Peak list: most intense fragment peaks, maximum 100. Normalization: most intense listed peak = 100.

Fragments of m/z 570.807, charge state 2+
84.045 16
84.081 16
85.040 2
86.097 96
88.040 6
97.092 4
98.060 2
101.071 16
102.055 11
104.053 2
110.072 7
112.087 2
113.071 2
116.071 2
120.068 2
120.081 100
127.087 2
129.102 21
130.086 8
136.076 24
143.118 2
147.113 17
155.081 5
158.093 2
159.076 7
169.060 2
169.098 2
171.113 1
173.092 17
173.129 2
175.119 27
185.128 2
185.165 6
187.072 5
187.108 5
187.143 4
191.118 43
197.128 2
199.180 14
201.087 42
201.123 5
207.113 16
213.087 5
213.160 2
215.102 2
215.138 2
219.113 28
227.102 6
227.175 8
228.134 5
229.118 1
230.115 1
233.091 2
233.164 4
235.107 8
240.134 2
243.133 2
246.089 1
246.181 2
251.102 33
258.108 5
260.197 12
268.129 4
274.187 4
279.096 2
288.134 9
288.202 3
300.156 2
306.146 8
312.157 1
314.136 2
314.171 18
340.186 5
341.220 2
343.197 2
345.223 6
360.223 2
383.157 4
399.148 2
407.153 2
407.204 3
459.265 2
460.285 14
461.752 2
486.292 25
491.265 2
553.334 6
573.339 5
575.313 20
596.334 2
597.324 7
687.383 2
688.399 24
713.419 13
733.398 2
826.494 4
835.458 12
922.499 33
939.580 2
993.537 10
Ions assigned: 175.119 y1+, 274.187 y2+, 460.285 y3+, 575.313 y4+, 688.399 y5+, 922.499 y7+, 461.752 y7++, 993.537 y8+, 219.113 b2+, 306.146 b3+, 158.093 y1-NH3+, 288.134 b3-H2O+, 191.118 a2+, 159.076 internal AS, 201.123 internal ID-CO, 207.113 internal SF-CO, 229.118 internal ID, 235.107 internal SF, 86.097 immonium L/I, 88.040 immonium D, 112.087 immonium R-NH3, 120.081 immonium F
Sequences that fit:
* FASFIDK[+58.0055]VR (confidence 0.75)
* anything else (confidence 0.25)
Measured neutral mass: 1139.599 Da

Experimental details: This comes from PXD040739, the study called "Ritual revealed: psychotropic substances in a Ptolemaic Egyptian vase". Experimental condition: material: archaeological vase residue (pulverized pottery); extract: SDS digest with trypsin (S-Trap). The digestion used trypsin. Spectra were acquired by HCD fragmentation; the instrument was Q Exactive Plus.